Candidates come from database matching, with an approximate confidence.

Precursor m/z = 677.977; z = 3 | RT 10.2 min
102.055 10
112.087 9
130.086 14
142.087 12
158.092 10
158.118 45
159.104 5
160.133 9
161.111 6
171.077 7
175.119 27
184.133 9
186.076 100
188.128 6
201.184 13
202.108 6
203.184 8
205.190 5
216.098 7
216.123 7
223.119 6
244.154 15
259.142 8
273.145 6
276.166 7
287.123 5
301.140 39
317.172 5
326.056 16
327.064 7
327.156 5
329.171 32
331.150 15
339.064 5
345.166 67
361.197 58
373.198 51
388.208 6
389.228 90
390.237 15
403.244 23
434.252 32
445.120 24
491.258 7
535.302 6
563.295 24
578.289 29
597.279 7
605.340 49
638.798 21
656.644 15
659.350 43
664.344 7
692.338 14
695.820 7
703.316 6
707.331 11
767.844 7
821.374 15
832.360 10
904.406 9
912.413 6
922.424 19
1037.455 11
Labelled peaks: {"175.119": "y1+ +R", "276.166": "y2+ +T", "491.258": "y4+ +TN", "578.289": "y5+ +S", "707.331": "y6+ +E", "821.374": "y7+ +N", "922.424": "y8+ +T", "1037.455": "y9+ +D", "597.279": "y10++ +R", "434.252": "b1+ +(+304.21)-E", "563.295": "b2+ +E", "692.338": "b3+ +E", "158.092": "y1-NH3+", "259.142": "y2-NH3+", "345.166": "y6-H2O++", "904.406": "y8-H2O+", "535.302": "a2+", "664.344": "a3+", "656.644": "prec-CH4SO+++", "102.055": "imm(E)", "112.087": "imm(R-NH3)"}
Rank 1: (+304.21)-EEEM(+15.99)RDTNESTNTR (prob. 99%)
Mods: an iTRAQ 8-plex tag on the N-terminus and oxidation on M4; Formula: C71[13C]7H130N25[15N]O35S; Calculated monoisotopic mass: 2030.9118 Da; Intensity explained: 29%; Cleavages seen: 12 of 13; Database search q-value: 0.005; Neutral mass: 2030.909 Da; Residues whose order the peaks leave open: T11-N12

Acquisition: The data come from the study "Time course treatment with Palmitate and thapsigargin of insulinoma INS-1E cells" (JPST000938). Material from Rattus rattus was analysed. Sample conditions: material: INS-1E insulinoma cells; strain: INS-1E. Proteins were proteolysed with trypsin. The spectra come from LTQ Orbitrap Velos, and fragmentation was by HCD.